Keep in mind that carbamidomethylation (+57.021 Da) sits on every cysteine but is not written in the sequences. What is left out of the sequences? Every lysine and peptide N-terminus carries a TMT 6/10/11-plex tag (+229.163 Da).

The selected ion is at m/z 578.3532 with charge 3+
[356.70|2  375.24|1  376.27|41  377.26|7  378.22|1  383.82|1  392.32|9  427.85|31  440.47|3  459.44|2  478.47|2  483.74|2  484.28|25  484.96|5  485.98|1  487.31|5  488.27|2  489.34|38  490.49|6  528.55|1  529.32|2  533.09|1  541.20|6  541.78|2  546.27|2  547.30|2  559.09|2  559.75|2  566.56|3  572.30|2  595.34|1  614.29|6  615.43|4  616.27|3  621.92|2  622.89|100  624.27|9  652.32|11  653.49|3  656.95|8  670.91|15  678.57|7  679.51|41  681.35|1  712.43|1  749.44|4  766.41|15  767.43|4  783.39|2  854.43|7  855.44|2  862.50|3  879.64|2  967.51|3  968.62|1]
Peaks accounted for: 376.27: y1; 377.26: y1 isotope; 392.32: b6 2+; 427.85: b7 2+; 484.28: b8 2+; 487.31: b3; 488.27: b3 isotope; 489.34: y2; 490.49: y2 isotope; 622.89: b10 2+; 624.27: y9 2+; 652.32: y3; 653.49: y3 isotope; 679.51: b11 2+; 766.41: y4; 767.43: y4 isotope; 783.39: b6; 854.43: b7; 855.44: b7 isotope; 862.50: y5-NH3; 879.64: y5; 967.51: b8; 968.62: b8 isotope
Peptide: SGLPQAALNYIK [confident]
Mods: only the fixed ones; Molecular formula: C74[13C]8H135N17[15N]2O21; Calculated monoisotopic mass: 1732.0289 Da; Share of listed intensity explained: 79%; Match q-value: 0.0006; Protein: Adenylosuccinate synthetase (purA, P0A7D6); Precursor neutral mass: 1732.038 Da; Order not shown by the fragments: S1-L3, P4-A6

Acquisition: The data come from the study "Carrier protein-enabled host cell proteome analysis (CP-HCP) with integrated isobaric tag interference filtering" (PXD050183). Source organism: Escherichia coli. Proteins were subjected to digestion with trypsin. Spectra were recorded on Orbitrap Fusion using CID fragmentation. Fragments were measured at unit resolution, so match them within 0.5 m/z.